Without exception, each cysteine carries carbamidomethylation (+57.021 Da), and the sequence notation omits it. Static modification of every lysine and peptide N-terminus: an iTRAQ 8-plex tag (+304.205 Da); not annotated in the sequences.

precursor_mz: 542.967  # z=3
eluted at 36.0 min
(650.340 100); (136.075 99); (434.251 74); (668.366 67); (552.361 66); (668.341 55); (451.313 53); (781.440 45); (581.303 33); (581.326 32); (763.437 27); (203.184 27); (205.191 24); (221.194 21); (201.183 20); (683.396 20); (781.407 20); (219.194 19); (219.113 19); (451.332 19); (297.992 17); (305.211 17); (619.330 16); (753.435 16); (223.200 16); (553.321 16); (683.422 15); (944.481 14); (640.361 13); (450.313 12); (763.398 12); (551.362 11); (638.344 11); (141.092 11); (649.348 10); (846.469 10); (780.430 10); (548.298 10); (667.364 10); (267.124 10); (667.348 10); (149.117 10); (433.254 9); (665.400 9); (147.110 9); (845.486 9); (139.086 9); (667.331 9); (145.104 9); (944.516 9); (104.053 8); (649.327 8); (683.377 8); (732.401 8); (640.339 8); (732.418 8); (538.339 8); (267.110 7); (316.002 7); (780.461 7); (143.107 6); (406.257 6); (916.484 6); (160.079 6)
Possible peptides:
* EFSIYMTK, 0.99
Modifications: only the fixed ones
Chemical formula: C61[13C]14H119N15[15N]2O20S
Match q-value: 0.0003
Protein match: Aspartate aminotransferase (GOT2, A0ABI7W0V2)
Measured neutral mass: 1625.879 Da
Annotated peaks: y1 (451.313); y2 (552.361); y3 (683.396); y4 (846.469); b1 (434.251); b2 (581.326); b3 (668.366); b4 (781.440); b5 (944.516); y3-H2O (665.400); b3-H2O (650.340); b4-H2O (763.437); a1 (406.257); a2 (553.321); a3 (640.361); imm(M) (104.053); imm(Y) (136.075); intact tag (305.211)

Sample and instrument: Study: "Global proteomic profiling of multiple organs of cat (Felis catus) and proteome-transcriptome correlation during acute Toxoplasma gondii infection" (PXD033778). Species: Felis catus. Sample details: time: 7 days post-infection. Digestion was done with trypsin. Source instrument: TripleTOF 5600.